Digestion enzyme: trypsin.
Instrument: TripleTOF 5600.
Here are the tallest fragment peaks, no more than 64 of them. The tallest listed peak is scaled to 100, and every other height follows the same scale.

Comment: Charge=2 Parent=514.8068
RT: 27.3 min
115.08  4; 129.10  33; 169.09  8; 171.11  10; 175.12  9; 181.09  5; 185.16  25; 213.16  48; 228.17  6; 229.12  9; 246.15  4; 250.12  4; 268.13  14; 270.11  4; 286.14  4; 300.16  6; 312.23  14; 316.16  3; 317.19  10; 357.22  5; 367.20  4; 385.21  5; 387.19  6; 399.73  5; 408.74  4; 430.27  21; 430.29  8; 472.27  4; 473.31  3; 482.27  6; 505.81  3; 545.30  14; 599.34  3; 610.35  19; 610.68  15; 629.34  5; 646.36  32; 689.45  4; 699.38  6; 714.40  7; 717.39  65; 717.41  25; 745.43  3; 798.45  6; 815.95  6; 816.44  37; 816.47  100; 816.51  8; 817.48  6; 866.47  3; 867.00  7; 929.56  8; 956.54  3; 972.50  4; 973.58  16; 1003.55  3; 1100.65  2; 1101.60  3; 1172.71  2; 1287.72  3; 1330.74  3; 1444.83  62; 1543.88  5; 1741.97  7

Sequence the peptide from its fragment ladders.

The neutral mass of the precursor (m/z 514.8068, 2+) is 1027.599 Da.

For the y series, read from the C-terminus and start from water plus a proton (19.018):
y1 175.12: +156.10 = R
y2 246.15: +71.03 = A
y3 317.19: +71.04 = A
y4 430.27: +113.08 = L/I
y5 545.30: +115.03 = D
y6 646.36: +101.06 = T
y7 717.39: +71.03 = A
y8 816.47: +99.08 = V
y9 929.56: +113.09 = L/I
From the last y ion to the whole peptide (MH+): 99.05 = V

b ions, from the N-terminus, starting at a proton (1.007):
b2 213.16: +212.15 = tentatively L/I + V, order unknown
b3 312.23: +99.07 = V
b? 599.34: +287.11 = tentatively T + W, order unknown

matched_peptide = VLVATDIAAR; calculated_mass = 1027.603 Da. The ladders do not distinguish L from I.

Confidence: 0.99
Peak annotations: 175.12 = y1+ | 246.15 = y2+ | 317.19 = y3+ | 430.27 = y4+ | 545.30 = y5+ | 646.36 = y6+ | 717.39 = y7+ | 816.47 = y8+ | 408.74 = y8++ | 929.56 = y9+ | 213.16 = b2+ | 312.23 = b3+ | 599.34 = b6+ | 300.16 = y3-NH3+ | 699.38 = y7-H2O+ | 798.45 = y8-H2O+ | 399.73 = y8-H2O++ | 185.16 = a2+ | 505.81 = precursor-H2O++ | 387.19 = int. VATD